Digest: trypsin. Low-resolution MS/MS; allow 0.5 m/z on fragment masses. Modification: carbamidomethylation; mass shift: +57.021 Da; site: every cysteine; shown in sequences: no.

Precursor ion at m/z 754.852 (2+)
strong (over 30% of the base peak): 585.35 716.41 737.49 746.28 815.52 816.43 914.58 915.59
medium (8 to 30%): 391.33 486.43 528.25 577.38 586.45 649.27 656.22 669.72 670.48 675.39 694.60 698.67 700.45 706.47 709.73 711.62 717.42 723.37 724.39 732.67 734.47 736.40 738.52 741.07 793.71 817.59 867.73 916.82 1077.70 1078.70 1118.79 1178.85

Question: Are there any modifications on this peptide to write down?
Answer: No, none to report.

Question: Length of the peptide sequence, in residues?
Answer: 13 residues.

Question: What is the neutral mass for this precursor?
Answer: In daltons, 1507.689, from (m/z − 1.00728) × 2.

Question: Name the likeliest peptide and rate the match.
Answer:
* LGCTYVVMGHSER [near certain, 99%]

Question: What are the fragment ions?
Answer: 746.28 is prec-H2O++ | 815.52 is y7+ | 716.41 is y6+ | 585.35 is y5+ | 914.58 is y8+ | 816.43 is y7+ M+1 | 915.59 is y8+ M+1 | 1077.70 is y9+ | 586.45 is y5+ M+1 | 528.25 is y4+ | 717.42 is y6+ M+1 | 391.33 is y3+ | 1078.70 is y9+ M+1 | 698.67 is y12++ | 577.38 is b5-H2O+